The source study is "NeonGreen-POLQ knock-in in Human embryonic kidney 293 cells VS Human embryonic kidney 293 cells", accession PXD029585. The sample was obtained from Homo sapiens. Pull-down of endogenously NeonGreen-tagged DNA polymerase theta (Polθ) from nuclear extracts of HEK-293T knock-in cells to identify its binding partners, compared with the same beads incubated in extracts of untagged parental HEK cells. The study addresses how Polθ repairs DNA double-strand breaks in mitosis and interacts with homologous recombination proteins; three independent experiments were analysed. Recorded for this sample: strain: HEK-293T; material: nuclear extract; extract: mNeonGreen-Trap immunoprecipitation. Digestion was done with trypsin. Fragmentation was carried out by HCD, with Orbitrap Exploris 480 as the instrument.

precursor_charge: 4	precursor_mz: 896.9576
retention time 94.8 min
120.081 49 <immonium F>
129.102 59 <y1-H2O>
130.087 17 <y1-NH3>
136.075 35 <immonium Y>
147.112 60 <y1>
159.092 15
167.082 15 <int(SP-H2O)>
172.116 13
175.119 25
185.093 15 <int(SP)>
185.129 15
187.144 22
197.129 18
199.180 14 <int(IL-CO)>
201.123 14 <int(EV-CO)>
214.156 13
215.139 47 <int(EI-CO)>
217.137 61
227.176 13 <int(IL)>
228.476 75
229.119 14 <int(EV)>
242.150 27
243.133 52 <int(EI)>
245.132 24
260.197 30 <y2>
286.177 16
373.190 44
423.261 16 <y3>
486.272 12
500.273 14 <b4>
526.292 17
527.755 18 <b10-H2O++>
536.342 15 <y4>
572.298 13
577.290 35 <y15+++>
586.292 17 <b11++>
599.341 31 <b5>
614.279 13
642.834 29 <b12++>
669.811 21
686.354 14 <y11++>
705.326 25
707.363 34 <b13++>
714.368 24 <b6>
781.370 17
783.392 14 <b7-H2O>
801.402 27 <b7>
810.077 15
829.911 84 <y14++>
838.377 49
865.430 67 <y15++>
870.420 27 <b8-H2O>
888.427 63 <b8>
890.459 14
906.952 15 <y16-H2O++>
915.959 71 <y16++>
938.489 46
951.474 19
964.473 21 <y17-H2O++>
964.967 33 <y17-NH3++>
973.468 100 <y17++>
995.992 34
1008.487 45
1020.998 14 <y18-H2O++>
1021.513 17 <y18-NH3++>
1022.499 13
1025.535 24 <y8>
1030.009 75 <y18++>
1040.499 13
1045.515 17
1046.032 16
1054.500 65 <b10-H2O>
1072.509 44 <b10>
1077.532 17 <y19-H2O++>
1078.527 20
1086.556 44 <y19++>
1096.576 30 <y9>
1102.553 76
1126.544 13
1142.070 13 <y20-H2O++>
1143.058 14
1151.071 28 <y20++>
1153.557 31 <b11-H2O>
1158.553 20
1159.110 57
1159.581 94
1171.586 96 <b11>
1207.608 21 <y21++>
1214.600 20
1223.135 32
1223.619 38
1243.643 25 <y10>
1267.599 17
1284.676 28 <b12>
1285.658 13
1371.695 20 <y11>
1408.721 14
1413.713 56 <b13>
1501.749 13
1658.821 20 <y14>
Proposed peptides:
  KEIEVDSSPSVLEILDTAGTEQFASMRDLYIK - almost certain, 99%
Monoisotopic mass: 3583.7967 Da; Cleavages seen: 22 of 31; Observed mass: 3583.801 Da; Order not shown by the fragments: K1-E4, P9-S10, G19-E21, S25-D28